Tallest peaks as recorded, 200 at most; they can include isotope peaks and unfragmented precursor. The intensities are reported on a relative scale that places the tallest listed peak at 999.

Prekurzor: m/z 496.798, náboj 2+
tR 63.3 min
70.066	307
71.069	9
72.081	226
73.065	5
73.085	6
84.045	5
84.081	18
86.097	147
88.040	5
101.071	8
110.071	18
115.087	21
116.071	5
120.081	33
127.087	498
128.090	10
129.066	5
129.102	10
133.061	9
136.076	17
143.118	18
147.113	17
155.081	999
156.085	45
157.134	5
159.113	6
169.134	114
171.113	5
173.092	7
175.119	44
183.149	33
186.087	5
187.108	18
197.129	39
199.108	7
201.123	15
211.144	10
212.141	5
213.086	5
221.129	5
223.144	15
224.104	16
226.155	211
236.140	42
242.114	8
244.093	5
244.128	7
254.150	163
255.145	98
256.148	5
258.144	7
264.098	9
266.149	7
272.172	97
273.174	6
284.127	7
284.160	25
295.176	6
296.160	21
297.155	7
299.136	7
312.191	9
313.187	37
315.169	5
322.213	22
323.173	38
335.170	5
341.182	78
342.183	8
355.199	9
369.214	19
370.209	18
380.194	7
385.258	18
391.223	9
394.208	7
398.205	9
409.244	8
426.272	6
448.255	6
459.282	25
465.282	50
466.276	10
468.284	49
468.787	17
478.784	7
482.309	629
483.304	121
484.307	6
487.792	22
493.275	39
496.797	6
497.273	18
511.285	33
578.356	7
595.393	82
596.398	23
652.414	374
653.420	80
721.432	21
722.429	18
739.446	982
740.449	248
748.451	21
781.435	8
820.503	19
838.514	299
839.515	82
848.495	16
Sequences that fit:
#1 GPVSGLPLPR: 0.99
Chemical formula: C45H77N13O12 | Theoretical neutral mass: 991.5815 Da | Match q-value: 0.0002 | Neutral mass: 991.581 Da | Stretches of unproven order: none
Assigned peaks: 70.066 is imm(P); 71.069 is imm(P) iso1; 72.081 is imm(V); 73.085 is imm(V) iso1; 86.097 is imm(L/I); 127.087 is a2; 128.090 is a2 iso1; 143.118 is int(GL-28); 155.081 is b2; 156.085 is b2 iso1; 159.113 is int(VS-28); 169.134 is int(PV-28); 171.113 is int(GL); 175.119 is y1; 183.149 is int(LP-28); 187.108 is int(VS); 197.129 is int(PV); 211.144 is int(LP); 226.155 is a3; 236.140 is b3-18; 244.128 is int(VSG); 254.150 is b3; 255.145 is y2-17; 256.148 is y2-17 iso1; 258.144 is int(SGL); 266.149 is int(PVS-18); 272.172 is y2; 273.174 is y2 iso1; 284.160 is int(PVS); 313.187 is a4; 323.173 is b4-18; 341.182 is b4; 342.183 is b4 iso1; 355.199 is int(SGLP); 370.209 is a5; 380.194 is b5-18; 385.258 is y3; 398.205 is b5; 459.282 is y9-18^2; 465.282 is y4-17; 468.284 is y9^2; 468.787 is y9^2 iso1; 482.309 is y4; 487.792 is precursor-18^2; 493.275 is b6-18; 496.797 is precursor^2; 511.285 is b6; 595.393 is y5; 596.398 is y5 iso1; 652.414 is y6; 653.420 is y6 iso1; 739.446 is y7; 740.449 is y7 iso1; 820.503 is y8-18; 838.514 is y8; 839.515 is y8 iso1

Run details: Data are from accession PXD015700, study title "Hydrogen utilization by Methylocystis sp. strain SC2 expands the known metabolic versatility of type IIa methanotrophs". Sample species: Methylocystis hydrogenophila. Sample details: strain: SC2; material: cells. Protease used: trypsin. Source instrument: Q Exactive.